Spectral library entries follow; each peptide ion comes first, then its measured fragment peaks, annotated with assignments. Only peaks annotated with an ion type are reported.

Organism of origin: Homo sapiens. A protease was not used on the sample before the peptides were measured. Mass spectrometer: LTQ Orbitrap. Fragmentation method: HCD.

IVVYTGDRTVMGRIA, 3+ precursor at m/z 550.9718
```
(136.08,6.86) imm(Y)
(185.16,32.50) a2
(213.16,20.07) b2
(235.14,4.74) int VY-CO
(263.14,2.11) int VY
(312.23,2.07) b3
(416.26,1.15) y4
(452.26,6.77) y8^2
(538.29,4.57) y10^2
(547.30,2.30) y5
(588.81,15.08) y11^2
(661.33,2.01) y12-H2O^2
(670.34,38.13) y12^2
(710.87,2.22) y13-H2O^2
(711.37,2.74) y13-H2O^2+i
(719.87,100.00) y13^2
(747.41,1.80) y7
(769.41,17.72) y14^2
(1058.54,1.32) y10-NH3
(1159.58,1.32) y11-NH3
(1160.58,1.33) y11-NH3+i
```
Reliability: 99%

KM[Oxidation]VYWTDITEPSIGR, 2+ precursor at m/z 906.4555
```
(136.07,13.24) imm(Y)
(159.09,8.72) imm(W)
(175.12,7.96) y1
(212.14,22.79) b2-CH4SO
(219.11,12.18) int M[Oxidation]V-CO
(231.10,4.75) int TE
(232.14,8.45) y2
(247.11,11.10) int M[Oxidation]V
(259.11,5.26) b2-NH3
(276.14,19.13) b2
(311.21,10.71) b3-CH4SO
(375.20,14.64) b3
(403.16,6.13) int WTD
(410.17,9.05) int M[Oxidation]VY
(449.22,5.07) int VYW
(474.27,15.17) b4-CH4SO
(510.27,11.05) a4
(512.28,5.24) y5-NH3
(529.31,77.73) y5
(538.27,13.28) b4
(658.35,9.17) y6
(660.35,9.89) b5-CH4SO
(724.34,5.86) b5
(759.40,37.72) y7
(872.48,54.54) y8
(874.45,82.42) precursor-CH4SO^2
(876.42,6.71) b7-CH4SO
(940.43,4.72) b7
(987.51,37.52) y9
(1088.55,100.00) y10
(1219.59,6.94) b10-CH4SO
(1256.62,8.45) y11-H2O
(1274.63,94.63) y11
(1437.69,83.01) y12
(1536.76,56.59) y13
```
Reliability: 99%

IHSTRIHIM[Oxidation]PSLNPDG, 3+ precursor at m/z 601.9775
```
(110.07,13.06) imm(H)
(157.10,6.85) int PS-CO
(167.08,7.28) int PS-H2O
(185.09,24.98) int PS
(201.12,5.56) int SL
(213.09,64.99) int PD
(223.15,6.67) a2
(228.13,6.88) int LN
(251.15,31.57) b2
(270.11,29.47) y3-H2O
(288.12,100.00) y3
(412.22,43.14) int PSLN
(423.24,10.35) b7^2
(479.78,8.26) b8^2
(553.30,52.44) b9^2
(595.33,8.29) b5
(636.34,32.08) b11-H2O^2
(645.34,26.93) b11^2
(692.88,19.09) b12-H2O^2
(701.88,13.89) b12^2
(702.38,17.08) b12^2+i
(708.41,8.80) b6
(749.90,7.37) b13-H2O^2
(750.40,13.99) b13-NH3^2
(758.90,98.05) b13^2
(845.47,30.10) b7
(930.56,7.45) a8
(958.55,28.17) b8
(1041.59,15.27) b9-CH4SO
(1105.59,35.30) b9
```
Reliability: 99%

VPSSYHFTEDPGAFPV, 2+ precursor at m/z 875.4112
```
(110.07,3.59) imm(H)
(120.08,17.42) imm(F)
(136.08,4.35) imm(Y)
(155.08,3.81) int PG
(169.13,3.78) a2
(197.13,3.37) b2
(213.09,2.08) int DP
(215.14,100.00) y2
(217.13,5.00) int FP-CO
(226.12,8.11) int PGA
(231.10,1.94) int TE
(245.13,4.97) int FP
(270.11,1.91) int DPG
(362.21,12.30) y3
(373.19,2.54) int PGAF
(572.25,4.11) int PSSYH
(582.25,4.22) b10^2
(587.32,1.90) y6
(643.32,2.93) a6
(659.29,3.67) b12^2
(659.79,3.98) b12^2+i
(671.31,7.35) b6
(719.31,3.79) int PSSYHF
(790.38,3.47) a7
(818.37,7.43) b7
(919.43,3.29) b8
(1030.46,2.10) b9-H2O
(1048.47,5.31) b9
(1145.49,4.44) b10-H2O
(1163.49,32.79) b10
(1317.57,6.60) b12
(1360.62,4.39) a13
(1370.60,2.46) b13-H2O
(1388.61,20.98) b13
(1507.68,6.35) a14
(1535.67,17.48) b14
```
Reliability: 99%

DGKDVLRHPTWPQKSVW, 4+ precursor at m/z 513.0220
```
(159.09,100.00) imm(W)
(171.11,6.65) int PT-CO
(187.09,5.83) y1-H2O
(198.12,4.14) int PQ-CO
(199.11,4.60) int PT
(205.10,29.64) y1
(226.12,19.42) int PQ
(354.21,15.78) int PQK
(372.70,40.80) y6^2
(373.87,7.81) b10^3
(416.18,9.11) b4
(435.89,6.00) b11^3
(441.24,10.74) int PQKS
(461.25,39.87) b8^2
(509.77,7.57) b9^2
(519.29,17.37) y4
(540.31,19.84) int PQKSV
(551.29,49.32) b10-H2O^2
(560.30,64.21) b10^2
(582.64,8.59) b15^3
(644.33,10.08) b11-H2O^2
(647.35,9.56) y5
(653.34,18.07) b11^2
(726.39,5.52) y6-H2O
(744.40,63.23) y6
(765.89,11.45) b13^2
(784.43,5.73) b7
(921.49,14.00) b8
(930.48,7.09) y7
```
Reliability: 99%